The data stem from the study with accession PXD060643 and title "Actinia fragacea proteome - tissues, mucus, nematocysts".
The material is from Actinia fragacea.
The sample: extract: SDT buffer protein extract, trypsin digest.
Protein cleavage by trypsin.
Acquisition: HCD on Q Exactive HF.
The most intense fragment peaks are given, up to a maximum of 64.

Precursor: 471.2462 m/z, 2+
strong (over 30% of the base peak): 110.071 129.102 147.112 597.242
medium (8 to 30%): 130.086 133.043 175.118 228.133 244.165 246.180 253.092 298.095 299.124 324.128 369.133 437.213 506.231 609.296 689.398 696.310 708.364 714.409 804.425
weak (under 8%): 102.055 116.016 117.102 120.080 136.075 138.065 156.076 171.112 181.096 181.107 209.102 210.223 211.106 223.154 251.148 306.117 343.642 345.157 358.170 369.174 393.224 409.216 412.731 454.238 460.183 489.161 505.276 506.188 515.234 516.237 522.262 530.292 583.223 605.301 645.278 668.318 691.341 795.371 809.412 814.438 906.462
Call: HDAIC[+57.0215]VVK
How sure: near certain, 99%
Chemical formula: C40H68N12O12S | Mass error: -2.3 ppm | Bond coverage: 7 of 7 | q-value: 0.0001 | Observed mass: 940.478 Da | Cleavage: one end was not made by the enzyme | Residues the ladder does not order: none
Fragment matches: 110.071 (imm. H), 129.102 (y(1)-18), 130.086 (y(1)-17), 133.043 (imm. C(cam)), 147.112 (y(1)), 246.180 (y(2)), 253.092 (b(2)), 299.124 (b(5)^2), 306.117 (b(3)-18), 324.128 (b(3)), 345.157 (internal AIC[+57.0215]), 409.216 (a(4)), 437.213 (b(4)), 460.183 (internal DAIC[+57.0215]), 505.276 (y(4)), 597.242 (b(5)), 668.318 (a(6)), 689.398 (y(6)), 696.310 (b(6)), 795.371 (b(7)), 804.425 (y(7))